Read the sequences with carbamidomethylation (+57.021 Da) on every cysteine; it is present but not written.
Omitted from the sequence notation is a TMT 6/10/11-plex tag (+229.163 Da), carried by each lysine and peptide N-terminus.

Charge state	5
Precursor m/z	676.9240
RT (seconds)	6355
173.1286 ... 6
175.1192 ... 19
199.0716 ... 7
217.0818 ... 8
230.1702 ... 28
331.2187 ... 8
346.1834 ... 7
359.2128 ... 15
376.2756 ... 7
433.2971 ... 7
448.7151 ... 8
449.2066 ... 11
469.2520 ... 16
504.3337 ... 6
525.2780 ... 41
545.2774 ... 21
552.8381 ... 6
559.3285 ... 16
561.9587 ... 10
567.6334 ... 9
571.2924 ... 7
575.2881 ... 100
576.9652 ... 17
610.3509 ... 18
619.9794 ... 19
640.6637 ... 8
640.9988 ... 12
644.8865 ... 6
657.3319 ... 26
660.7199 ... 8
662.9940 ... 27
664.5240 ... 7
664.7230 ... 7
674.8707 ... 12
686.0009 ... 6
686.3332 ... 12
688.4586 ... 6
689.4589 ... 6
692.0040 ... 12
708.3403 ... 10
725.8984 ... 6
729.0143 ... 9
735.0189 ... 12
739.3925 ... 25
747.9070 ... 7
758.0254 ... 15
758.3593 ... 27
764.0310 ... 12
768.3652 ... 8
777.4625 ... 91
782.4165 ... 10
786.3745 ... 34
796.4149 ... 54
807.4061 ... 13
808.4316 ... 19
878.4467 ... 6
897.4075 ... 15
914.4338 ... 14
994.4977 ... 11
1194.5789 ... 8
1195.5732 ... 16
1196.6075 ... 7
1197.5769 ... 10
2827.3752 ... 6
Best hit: LTDTSKDEENHEESESLQEDM(+15.99)LGNR
Match probability: 0.98
Next best: nothing close
Modified residues: oxidation on M21
Chemical formula: C131[13C]8H224N36[15N]2O57S
Error: +3.2 ppm
Share of listed intensity explained: 35%
Cleavages seen: 14 of 24
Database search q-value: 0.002
Protein match: Cell division cycle and apoptosis regulator protein 1 (CCAR1, Q8IX12)
Location: 979-1003
Order taken from the database: L1-D3, T4-K6, L17-L22, G23-N24
Peak annotations: 175.12 is y1 | 230.17 is intact tag | 346.18 is y3 | 552.84 is b6(2+) | 559.33 is b3 | 576.97 is b11(3+) | 610.35 is b7(2+) | 619.98 is b12(3+) | 657.33 is y6-64 | 662.99 is b13(3+) | 674.87 is b8(2+) | 692.00 is b14(3+) | 735.02 is b15(3+) | 739.39 is b9(2+) | 764.03 is b16(3+) | 786.37 is y7-64 | 796.41 is b10(2+) | 914.43 is y8-64
Likely co-fragmented peptide: EADYVAQATR (2+), giving 545.28 is b3 | 708.34 is b4 | 807.41 is b5 | 808.43 is y7 | 878.45 is b6 | 994.50 is y9

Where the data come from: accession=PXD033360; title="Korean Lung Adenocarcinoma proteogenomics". The sample comes from Homo sapiens. The digestion used trypsin. Tandem mass spectra were obtained on Q Exactive by means of HCD fragmentation.